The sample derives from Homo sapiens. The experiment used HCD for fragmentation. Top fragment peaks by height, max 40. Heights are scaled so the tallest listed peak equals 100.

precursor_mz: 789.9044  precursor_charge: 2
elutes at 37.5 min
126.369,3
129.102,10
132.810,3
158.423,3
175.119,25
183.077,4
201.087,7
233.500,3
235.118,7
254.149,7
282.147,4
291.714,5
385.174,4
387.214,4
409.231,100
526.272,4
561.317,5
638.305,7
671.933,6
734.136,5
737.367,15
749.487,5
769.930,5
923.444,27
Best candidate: EAVLDKWVNDPHR, very strong
Calculated monoisotopic mass: 1577.7950 Da
Precursor mass error: -0.5 ppm
Share of listed intensity explained: 75%
Backbone bonds with an ion: 7 of 12
Protein's organism: Homo sapiens
Precursor neutral mass: 1577.794 Da
Order not shown by the fragments: E1-A2, V3-D5, N9-D10, P11-H12
Annotated peaks: 409.23: y3+, 923.44: y7+, 175.12: y1+, 737.37: y6+, 638.31: y5+, 201.09: b2+, 235.12: int(PH), 526.27: y8++, 282.15: b3-H2O+, 183.08: b2-H2O+